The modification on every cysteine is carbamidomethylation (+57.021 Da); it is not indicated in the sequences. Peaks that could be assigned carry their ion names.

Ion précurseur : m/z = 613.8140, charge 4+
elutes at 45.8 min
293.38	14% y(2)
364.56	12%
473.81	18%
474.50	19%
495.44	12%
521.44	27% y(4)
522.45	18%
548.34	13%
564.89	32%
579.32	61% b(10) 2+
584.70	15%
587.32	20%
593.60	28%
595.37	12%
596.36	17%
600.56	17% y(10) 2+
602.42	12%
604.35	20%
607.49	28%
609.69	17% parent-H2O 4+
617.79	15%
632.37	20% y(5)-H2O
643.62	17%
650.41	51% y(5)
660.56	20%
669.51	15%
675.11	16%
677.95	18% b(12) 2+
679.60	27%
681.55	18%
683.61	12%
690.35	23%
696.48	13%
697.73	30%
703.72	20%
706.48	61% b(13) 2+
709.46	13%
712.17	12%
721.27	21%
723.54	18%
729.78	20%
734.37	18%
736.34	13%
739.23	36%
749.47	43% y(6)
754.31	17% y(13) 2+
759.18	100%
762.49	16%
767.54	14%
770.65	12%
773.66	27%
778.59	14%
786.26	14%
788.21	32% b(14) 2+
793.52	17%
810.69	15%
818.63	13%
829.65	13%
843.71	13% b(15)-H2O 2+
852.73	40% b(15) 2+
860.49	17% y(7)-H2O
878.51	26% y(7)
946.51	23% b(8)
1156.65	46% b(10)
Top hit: LLHNPRTNPLPTGYEVEDIHH (confidence 0.99)
Elemental formula: C109H166N32O33
Monoisotopic mass: 2451.2295 Da
Source protein: Cytochrome c oxidase subunit 6A2, mitochondrial (COX6A2, A0A6J0UQL2)
Position in protein: 91-111
Species: Pogona vitticeps
Precursor neutral mass: 2451.227 Da
Stretches of unproven order: L1-N8, P9-L10, D18-I19

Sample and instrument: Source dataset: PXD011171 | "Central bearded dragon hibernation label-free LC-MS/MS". The origin of the sample is Pogona vitticeps. The digest was prepared with trypsin. Note that the instrument was Orbitrap Fusion Lumos. Fragments were measured at unit resolution, so match them within 0.5 m/z.